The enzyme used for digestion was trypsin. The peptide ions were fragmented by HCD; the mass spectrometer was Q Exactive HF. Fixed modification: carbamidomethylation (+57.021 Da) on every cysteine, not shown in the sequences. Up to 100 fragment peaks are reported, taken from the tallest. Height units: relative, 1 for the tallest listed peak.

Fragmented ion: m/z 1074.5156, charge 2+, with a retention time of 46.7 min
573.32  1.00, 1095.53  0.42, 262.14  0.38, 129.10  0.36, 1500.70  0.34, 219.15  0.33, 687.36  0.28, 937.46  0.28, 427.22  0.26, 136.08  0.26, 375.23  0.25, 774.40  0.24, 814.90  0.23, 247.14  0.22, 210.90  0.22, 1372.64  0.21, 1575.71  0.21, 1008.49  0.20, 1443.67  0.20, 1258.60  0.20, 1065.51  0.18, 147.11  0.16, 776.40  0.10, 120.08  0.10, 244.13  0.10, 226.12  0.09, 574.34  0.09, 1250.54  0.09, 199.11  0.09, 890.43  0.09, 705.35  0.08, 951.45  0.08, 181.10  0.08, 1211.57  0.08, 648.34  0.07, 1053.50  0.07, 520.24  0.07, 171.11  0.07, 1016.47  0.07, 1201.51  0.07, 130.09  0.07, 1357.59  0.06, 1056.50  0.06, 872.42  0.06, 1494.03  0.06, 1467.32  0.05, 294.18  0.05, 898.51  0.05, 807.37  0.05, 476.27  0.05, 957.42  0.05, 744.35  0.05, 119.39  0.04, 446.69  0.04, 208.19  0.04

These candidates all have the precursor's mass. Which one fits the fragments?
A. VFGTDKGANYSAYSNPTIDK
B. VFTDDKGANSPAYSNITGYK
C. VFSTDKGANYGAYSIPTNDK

VFGTDKGANYSAYSNPTIDK, candidate A.

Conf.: almost certain
Peak identities: {"120.08": "imm. F", "129.10": "y1-H2O", "130.09": "y1-NH3", "136.08": "imm. Y", "147.11": "y1", "171.11": "int(PT-CO)", "181.10": "int(PT-H2O)", "199.11": "int(PT)", "219.15": "a2", "244.13": "y2-H2O", "247.14": "b2", "262.14": "y2", "375.23": "y3", "427.22": "int(PTID)", "476.27": "y4", "520.24": "b5", "573.32": "y5", "648.34": "b6", "687.36": "y6", "705.35": "b7", "774.40": "y7", "776.40": "b8", "814.90": "y15²⁺", "872.42": "y16²⁺", "890.43": "b9", "937.46": "y8", "951.45": "y18²⁺", "1008.49": "y9", "1016.47": "y19-NH3²⁺", "1053.50": "b10", "1065.51": "precursor-H2O²⁺", "1095.53": "y10", "1211.57": "b12", "1258.60": "y11", "1357.59": "b13-NH3", "1372.64": "y12", "1443.67": "y13", "1500.70": "y14", "1575.71": "b15"}